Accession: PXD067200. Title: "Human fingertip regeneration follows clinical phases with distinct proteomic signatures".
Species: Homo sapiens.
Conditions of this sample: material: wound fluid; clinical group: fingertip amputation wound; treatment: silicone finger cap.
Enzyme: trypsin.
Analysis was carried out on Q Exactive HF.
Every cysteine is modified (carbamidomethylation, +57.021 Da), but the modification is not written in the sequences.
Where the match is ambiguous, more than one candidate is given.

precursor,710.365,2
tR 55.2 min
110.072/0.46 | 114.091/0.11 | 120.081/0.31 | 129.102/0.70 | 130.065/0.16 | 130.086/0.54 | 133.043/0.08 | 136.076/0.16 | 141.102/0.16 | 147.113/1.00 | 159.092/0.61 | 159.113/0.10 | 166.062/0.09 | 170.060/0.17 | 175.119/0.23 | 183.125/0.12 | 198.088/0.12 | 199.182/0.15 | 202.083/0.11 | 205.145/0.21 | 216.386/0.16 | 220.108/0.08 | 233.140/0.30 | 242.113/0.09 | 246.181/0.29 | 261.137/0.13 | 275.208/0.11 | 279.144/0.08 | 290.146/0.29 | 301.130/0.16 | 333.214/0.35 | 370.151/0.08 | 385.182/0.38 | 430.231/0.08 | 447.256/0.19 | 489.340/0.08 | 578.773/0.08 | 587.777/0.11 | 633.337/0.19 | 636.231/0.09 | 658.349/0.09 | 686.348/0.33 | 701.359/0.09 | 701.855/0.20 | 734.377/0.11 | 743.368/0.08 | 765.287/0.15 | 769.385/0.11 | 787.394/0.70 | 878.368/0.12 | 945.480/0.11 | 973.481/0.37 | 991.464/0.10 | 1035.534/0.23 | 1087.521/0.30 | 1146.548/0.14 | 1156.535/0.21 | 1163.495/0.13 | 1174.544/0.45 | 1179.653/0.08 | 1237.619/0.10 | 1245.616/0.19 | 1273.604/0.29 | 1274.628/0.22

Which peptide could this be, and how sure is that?
(+26.02)-RSDTSLTWNSVK, 0.85

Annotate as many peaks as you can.
y1 at 147.113; y2 at 246.181; y3 at 333.214; y4 at 447.256; y5 at 633.337; y6 at 734.377; y9 at 1035.534; y11 at 1237.619; b1 at 183.125; b3 at 385.182; b6 at 686.348; b7 at 787.394; b8 at 973.481; b9 at 1087.521; b10 at 1174.544; b10(2+) at 587.777; b11 at 1273.604; y1-H2O at 129.102; y1-NH3 at 130.086; y4-NH3 at 430.231; b7-H2O at 769.385; b10-H2O at 1156.535; b10-H2O(2+) at 578.773; a6 at 658.349; a8 at 945.480; a10 at 1146.548; a11 at 1245.616; prec-H2O(2+) at 701.359; prec-NH3(2+) at 701.855; internal NS at 202.083; internal WN at 301.130; W immonium at 159.092